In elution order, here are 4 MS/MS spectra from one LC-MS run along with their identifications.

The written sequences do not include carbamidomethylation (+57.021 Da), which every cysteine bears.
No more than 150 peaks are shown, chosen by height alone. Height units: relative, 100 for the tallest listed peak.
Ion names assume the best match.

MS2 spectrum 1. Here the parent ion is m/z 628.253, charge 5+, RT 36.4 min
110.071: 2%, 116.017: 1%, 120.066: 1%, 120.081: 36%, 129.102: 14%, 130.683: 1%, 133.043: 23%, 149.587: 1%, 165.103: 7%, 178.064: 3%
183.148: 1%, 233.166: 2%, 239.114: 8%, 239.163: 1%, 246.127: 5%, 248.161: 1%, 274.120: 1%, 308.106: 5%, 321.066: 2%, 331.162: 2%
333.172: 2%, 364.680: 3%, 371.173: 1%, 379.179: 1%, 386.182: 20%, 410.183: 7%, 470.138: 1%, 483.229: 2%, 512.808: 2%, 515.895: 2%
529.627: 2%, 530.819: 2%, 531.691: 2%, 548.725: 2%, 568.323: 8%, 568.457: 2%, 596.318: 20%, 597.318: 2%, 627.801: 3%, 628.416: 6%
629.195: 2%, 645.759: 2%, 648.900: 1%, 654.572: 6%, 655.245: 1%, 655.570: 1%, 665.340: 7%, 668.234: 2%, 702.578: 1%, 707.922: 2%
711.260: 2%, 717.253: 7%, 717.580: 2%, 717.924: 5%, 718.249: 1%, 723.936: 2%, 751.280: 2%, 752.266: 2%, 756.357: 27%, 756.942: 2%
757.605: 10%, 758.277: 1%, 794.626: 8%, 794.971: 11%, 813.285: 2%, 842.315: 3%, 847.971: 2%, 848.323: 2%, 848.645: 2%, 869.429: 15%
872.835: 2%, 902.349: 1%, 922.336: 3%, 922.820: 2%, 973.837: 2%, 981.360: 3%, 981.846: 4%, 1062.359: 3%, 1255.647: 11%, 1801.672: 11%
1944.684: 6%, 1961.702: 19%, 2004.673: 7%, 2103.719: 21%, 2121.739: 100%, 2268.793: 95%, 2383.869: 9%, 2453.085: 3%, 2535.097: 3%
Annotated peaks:
  120.066 y1
  248.161 y2
  872.835 y13^2
  1801.672 y14
  1961.702 y15
  981.360 y15^2
  654.572 y15^3
  2121.739 y16
  707.922 y16^3
  2268.793 y17
  756.942 y17^3
  794.626 y18^3
  847.971 y19^3
  239.114 b2
  386.182 b3
  483.229 b4
  596.318 b5
  756.357 b6
  869.429 b7
  1944.684 y15-NH3
  2103.719 y16-H2O
  848.323 b13-H2O^2
  568.323 a5
  246.127 int(IC-CO)
  274.120 int(IC)
  308.106 int(FC)
  321.066 int(CC)
  371.173 int(PIC)
  110.071 imm(H)
  120.081 imm(F)
  133.043 imm(C(cam))
  597.318 b5 iso1
Best candidate: THFPICIFCCGCCHRSKCGMCCKT [near certain, 99%]
Modified residues: only the fixed ones; Calculated mass: 3136.2331 Da; Intensity explained: 72%; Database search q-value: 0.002; Order not shown by the fragments: T1-H2, C12-C22

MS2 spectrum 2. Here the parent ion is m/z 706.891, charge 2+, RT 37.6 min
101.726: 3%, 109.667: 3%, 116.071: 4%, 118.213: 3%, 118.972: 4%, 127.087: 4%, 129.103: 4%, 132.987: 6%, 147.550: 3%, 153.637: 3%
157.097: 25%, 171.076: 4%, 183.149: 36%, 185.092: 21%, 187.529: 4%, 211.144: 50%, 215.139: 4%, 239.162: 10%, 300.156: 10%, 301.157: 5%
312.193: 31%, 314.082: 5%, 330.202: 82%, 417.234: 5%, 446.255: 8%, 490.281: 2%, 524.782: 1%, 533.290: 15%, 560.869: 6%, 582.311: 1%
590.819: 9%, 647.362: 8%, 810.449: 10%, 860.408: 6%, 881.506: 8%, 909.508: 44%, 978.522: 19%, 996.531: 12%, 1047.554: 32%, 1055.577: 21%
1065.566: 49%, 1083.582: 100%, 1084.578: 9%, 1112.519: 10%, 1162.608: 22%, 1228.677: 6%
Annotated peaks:
  330.202 y3
  417.234 y4
  1228.677 y12
  185.092 b2
  810.449 b8
  909.508 b9
  996.531 b10
  1083.582 b11
  590.819 b12^2
  647.362 b13^2
  215.139 y2-H2O
  312.193 y3-H2O
  446.255 b9-H2O^2
  978.522 b10-H2O
  1065.566 b11-H2O
  533.290 b11-H2O^2
  1162.608 b12-H2O
  582.311 b12-NH3^2
  157.097 a2
  1055.577 a11
  183.149 int(PL-CO)
  211.144 int(PL)
  1084.578 b11 iso1
Best candidate: SPPVRTATVSSPLT [near certain, 99%]
Modified residues: none; Calculated mass: 1411.7671 Da; Intensity explained: 81%; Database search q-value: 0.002; Order not shown by the fragments: S1-P2, P3-T8

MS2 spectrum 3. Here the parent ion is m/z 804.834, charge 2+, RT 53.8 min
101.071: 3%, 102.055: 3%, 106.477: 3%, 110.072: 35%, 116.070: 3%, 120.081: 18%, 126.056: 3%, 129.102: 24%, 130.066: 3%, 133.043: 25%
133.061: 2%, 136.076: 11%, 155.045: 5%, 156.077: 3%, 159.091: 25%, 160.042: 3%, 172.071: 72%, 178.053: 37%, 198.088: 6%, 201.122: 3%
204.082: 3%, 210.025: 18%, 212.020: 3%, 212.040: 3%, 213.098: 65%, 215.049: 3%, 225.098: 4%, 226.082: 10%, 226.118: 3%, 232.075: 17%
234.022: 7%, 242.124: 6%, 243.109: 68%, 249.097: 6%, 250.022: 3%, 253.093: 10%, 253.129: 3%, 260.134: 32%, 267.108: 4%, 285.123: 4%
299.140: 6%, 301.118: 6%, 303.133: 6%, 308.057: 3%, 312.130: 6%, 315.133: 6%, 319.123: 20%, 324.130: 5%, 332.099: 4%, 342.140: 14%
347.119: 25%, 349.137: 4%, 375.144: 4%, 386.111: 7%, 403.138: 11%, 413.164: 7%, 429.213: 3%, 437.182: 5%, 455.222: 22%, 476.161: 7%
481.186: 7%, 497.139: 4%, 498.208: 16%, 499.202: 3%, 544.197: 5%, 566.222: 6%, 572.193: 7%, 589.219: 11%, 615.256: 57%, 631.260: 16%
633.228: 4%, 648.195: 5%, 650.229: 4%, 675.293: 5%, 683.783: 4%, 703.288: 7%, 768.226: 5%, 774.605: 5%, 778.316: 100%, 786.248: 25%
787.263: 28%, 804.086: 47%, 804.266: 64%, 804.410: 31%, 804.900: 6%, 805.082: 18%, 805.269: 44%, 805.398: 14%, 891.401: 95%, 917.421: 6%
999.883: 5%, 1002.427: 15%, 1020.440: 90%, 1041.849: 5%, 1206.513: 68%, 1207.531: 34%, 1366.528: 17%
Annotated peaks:
  213.098 y2
  342.140 y3
  455.222 y4
  615.256 y5
  778.316 y6
  891.401 y7
  1020.440 y8
  1206.513 y9
  683.783 y10^2
  172.071 b2
  243.109 b3
  403.138 b4
  589.219 b5
  324.130 y3-H2O
  1002.427 y8-H2O
  155.045 b2-NH3
  225.098 b3-H2O
  226.082 b3-NH3
  386.111 b4-NH3
  572.193 b5-NH3
  375.144 a4
  204.082 int(AC-CO)
  232.075 int(AC)
  249.097 int(EH-H2O)
  267.108 int(EH)
  319.123 int(CW-CO)
  347.119 int(CW)
  429.213 int(WEL)
  437.182 int(LYC)
  476.161 int(CWE)
  102.055 imm(E)
  110.072 imm(H)
  133.043 imm(C(cam))
  136.076 imm(Y)
  159.091 imm(W)
Best candidate: GNACWELYCLEHG [near certain, 99%]
Modified residues: only the fixed ones; Calculated mass: 1607.6497 Da; Intensity explained: 57%; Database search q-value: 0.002; Order not shown by the fragments: G1-N2, H12-G13

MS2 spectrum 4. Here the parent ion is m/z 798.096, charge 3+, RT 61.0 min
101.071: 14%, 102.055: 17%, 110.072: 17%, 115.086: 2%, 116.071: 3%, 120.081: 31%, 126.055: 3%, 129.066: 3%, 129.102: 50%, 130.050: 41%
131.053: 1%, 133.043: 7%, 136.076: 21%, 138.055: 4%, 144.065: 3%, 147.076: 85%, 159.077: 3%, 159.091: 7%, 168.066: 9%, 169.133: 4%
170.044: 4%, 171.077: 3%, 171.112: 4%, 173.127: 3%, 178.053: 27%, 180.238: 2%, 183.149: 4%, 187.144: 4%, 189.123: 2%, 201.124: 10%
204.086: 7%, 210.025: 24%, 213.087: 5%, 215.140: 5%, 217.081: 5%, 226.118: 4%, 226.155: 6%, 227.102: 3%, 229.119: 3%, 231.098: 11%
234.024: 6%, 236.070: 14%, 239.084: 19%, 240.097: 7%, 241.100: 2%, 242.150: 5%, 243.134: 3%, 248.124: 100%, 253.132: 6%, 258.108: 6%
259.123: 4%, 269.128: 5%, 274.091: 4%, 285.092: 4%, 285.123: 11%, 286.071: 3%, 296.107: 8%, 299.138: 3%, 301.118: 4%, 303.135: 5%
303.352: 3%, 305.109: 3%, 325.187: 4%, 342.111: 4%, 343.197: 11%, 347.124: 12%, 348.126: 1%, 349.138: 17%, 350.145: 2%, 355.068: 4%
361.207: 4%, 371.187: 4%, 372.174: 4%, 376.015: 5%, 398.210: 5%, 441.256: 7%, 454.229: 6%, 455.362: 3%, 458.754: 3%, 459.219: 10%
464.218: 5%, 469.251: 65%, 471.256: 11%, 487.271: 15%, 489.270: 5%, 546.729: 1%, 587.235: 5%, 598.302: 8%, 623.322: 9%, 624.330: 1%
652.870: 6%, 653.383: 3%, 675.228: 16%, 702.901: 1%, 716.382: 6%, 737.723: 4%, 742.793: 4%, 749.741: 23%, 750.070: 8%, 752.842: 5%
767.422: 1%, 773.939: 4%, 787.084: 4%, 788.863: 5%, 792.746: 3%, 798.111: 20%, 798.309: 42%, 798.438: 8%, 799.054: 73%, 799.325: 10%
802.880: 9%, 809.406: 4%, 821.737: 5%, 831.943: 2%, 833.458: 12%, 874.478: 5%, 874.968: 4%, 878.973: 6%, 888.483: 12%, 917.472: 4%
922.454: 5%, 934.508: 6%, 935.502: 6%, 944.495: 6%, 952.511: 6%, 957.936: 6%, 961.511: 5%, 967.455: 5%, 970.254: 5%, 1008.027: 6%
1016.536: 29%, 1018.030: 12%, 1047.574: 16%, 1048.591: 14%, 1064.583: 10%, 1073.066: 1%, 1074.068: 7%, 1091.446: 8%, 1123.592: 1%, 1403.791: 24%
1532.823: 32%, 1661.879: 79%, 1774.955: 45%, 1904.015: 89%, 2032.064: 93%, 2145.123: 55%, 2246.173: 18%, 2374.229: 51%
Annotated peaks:
  147.076 y1
  248.124 y2
  361.207 y3
  489.270 y4
  398.210 b4
  469.251 b5
  623.322 b7
  833.458 b9
  934.508 b10
  1047.574 b11
  652.870 b13^2
  1403.791 b14
  1532.823 b15
  1661.879 b16
  1774.955 b17
  1904.015 b18
  952.511 b18^2
  2032.064 b19
  1016.536 b19^2
  2145.123 b20
  1073.066 b20^2
  2246.173 b21
  1123.592 b21^2
  129.066 y1-H2O
  130.050 y1-NH3
  231.098 y2-NH3
  343.197 y3-H2O
  471.256 y4-H2O
  1018.030 y19-NH3^2
  917.472 b10-NH3
  458.754 b10-H2O^2
  878.973 b17-H2O^2
  1008.027 b19-NH3^2
  1064.583 b20-NH3^2
  441.256 a5
  187.144 int(LT-CO)
  201.124 int(EV-CO)
  215.140 int(LT)
  226.118 int(PGA)
  229.119 int(EV)
  240.097 int(EQ-H2O)
  242.150 int(QL)
  243.134 int(EL)
  258.108 int(EQ)
  372.174 int(EEL)
  101.071 imm(Q)
  102.055 imm(E)
  131.053 y1-NH3 iso1
  241.100 int(EQ-H2O) iso1
  624.330 b7 iso1
Best candidate: RSPGAPGPLTLKEVEELEQLTQ [near certain, 99%]
Modified residues: none; Calculated mass: 2391.2646 Da; Intensity explained: 53%; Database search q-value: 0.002; Order not shown by the fragments: R1-G4, P6-G7, P8-L9, K12-E13

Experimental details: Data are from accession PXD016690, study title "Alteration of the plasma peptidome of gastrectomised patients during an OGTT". Sample source (organism): Homo sapiens. Sample details: material: blood plasma; extract: acetonitrile precipitation and HLB solid-phase extraction (peptides). Keep in mind that nobody digested this sample with a protease before measuring it. The mass spectrometer used for acquisition was Q Exactive.